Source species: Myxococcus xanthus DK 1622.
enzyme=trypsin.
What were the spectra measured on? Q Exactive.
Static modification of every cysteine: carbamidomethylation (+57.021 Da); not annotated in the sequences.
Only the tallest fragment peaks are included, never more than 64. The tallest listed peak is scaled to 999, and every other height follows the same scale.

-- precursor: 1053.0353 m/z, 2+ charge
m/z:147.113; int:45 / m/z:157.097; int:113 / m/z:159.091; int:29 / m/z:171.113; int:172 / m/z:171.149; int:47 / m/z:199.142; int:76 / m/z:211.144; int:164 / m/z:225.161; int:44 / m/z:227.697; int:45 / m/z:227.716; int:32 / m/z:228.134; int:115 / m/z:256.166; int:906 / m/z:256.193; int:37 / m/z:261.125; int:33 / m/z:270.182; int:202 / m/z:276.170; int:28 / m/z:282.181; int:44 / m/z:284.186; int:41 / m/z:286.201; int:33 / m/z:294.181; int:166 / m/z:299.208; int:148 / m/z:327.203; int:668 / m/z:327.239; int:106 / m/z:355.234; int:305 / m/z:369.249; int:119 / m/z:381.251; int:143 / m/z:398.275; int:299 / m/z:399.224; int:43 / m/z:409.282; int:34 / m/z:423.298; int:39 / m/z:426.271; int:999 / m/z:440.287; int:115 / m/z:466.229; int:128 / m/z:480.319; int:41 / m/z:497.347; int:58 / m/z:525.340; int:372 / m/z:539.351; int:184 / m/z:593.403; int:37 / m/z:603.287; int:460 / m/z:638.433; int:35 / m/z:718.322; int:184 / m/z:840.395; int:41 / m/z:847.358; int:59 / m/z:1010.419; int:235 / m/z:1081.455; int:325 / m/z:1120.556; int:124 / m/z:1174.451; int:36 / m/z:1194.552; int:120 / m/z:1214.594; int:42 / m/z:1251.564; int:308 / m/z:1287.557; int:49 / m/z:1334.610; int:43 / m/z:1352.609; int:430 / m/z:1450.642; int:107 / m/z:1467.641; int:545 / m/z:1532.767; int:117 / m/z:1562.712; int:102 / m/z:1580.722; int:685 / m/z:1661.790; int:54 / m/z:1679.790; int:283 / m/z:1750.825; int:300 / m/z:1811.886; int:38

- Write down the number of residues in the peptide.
  The peptide has 20 residues.

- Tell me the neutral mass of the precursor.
  It comes to 2104.056 Da, via (m/z − 1.00728) × 2.

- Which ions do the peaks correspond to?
  147.113 → y1
157.097 → b2
171.113 → internal VA
171.149 → internal VV-CO
199.142 → internal VV
256.166 → b3
270.182 → internal VVA
276.170 → y2-H2O
294.181 → y2
327.239 → a4
355.234 → b4
369.249 → internal VVVA
398.275 → a5
399.224 → internal AVLD
426.271 → b5
466.229 → y4
497.347 → a6
525.340 → b6
603.287 → y5
718.322 → y6
840.395 → y15^2
847.358 → y7
1010.419 → y8
1081.455 → y9
1194.552 → y10
1251.564 → y11
1334.610 → y12-H2O
1352.609 → y12
1467.641 → y13
1562.712 → y14-H2O
1580.722 → y14
1661.790 → y15-H2O
1679.790 → y15
1750.825 → y16
1811.886 → b18

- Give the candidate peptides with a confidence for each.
  GVVVAVLDTGIAYEDHGDFK [almost certain, 99%]

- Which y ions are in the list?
  y1, y2, y4, y5, y6, y7, y8, y9, y10, y11, y12, y13, y14, y15 and y16.

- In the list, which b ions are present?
  b2, b3, b4, b5, b6 and b18.

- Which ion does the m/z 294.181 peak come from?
  m/z 294.181 is due to y2, that is, the last 2 residues (FK), charge 1+.